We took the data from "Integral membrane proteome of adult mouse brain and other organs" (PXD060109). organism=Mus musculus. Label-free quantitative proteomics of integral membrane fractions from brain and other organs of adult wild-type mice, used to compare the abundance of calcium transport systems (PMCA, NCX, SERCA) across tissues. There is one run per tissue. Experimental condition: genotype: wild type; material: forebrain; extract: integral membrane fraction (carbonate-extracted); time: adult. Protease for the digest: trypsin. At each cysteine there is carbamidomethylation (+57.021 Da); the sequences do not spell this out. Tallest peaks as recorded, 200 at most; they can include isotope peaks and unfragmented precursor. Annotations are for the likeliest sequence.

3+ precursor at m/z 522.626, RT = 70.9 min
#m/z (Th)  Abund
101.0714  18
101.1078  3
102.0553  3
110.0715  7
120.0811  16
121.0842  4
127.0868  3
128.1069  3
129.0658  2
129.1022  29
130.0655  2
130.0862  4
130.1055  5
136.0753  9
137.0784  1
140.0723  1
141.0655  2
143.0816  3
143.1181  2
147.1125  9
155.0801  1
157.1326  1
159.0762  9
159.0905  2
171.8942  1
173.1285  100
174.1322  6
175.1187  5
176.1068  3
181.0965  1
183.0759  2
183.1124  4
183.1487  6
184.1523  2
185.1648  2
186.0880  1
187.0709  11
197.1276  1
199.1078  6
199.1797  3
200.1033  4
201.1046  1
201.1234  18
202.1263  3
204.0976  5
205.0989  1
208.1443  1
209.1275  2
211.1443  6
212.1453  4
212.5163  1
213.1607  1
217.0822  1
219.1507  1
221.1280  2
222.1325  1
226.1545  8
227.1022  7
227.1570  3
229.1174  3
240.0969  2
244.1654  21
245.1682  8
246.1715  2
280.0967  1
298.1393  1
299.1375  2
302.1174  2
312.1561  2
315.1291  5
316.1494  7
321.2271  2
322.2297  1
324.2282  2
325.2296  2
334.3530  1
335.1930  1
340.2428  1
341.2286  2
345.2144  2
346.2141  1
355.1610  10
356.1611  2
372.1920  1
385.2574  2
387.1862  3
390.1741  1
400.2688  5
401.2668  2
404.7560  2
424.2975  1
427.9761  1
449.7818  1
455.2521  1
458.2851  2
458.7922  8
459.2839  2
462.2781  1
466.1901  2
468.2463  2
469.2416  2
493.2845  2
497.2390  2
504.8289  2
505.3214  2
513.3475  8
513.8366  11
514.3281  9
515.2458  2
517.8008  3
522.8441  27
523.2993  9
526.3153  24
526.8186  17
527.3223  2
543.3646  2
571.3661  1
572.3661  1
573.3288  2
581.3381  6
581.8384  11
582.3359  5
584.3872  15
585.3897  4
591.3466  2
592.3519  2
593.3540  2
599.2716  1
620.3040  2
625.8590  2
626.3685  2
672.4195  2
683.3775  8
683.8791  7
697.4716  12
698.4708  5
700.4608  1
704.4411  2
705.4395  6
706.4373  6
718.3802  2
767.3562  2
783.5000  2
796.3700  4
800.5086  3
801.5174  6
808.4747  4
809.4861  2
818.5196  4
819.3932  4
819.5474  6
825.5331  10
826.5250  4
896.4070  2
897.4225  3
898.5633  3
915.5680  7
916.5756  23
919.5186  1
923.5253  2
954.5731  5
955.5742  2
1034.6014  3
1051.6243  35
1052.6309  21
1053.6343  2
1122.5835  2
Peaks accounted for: y1 (147.1125); y2 (244.1654); y3 (400.2688); y4 (513.3475); y5 (584.3872); y6 (697.4716); y7 (825.5331); y8 (954.5731); y9 (1051.6243); y9^2+ (526.3153); y11^2+ (625.8590); y12^2+ (683.3775); b2 (201.1234); b3 (316.1494); b4 (387.1862); b5 (515.2458); y1-H2O (129.1022); y1-NH3 (130.0862); y2-H2O (226.1545); y7-NH3^2+ (404.7560); y9-NH3 (1034.6014); y9-NH3^2+ (517.8008); y10-H2O^2+ (581.3381); b2-H2O (183.1124); b3-H2O (298.1393); b5-H2O (497.2390); a2 (173.1285); int DA-CO (159.0762); int DA (187.0709); int PE-CO (199.1078); int AQ (200.1033); int PE (227.1022); int LD (229.1174); int DAQ (315.1291); int ALR (341.2286); int QPE (355.1610); int PEQL (468.2463); imm Q (101.0714); imm K (101.1078); imm E (102.0553); y1-H2O M+1 (130.1055); a2 M+1 (174.1322); int AQ M+1 (201.1046); b2 M+1 (202.1263); y2-H2O M+1 (227.1570); y2 M+1 (245.1682); y2 M+2 (246.1715); int QPE M+1 (356.1611); y9^2+ M+1 (526.8186); y9^2+ M+2 (527.3223); y5 M+1 (585.3897); y12^2+ M+1 (683.8791); y6 M+1 (698.4708); y8 M+1 (955.5742); y9 M+1 (1052.6309); y9 M+2 (1053.6343)
Putative peptide: SLDAQPEQLALRPK
Estimated confidence: confident, 99%
Formula: C68H116N20O22; Theoretical neutral mass: 1564.8573 Da; Intensity explained: 59%; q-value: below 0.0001; From protein: Apoptosis-inducing factor 3 (Aifm3, Q3TY86); Residues: 241-254; Observed mass: 1564.856 Da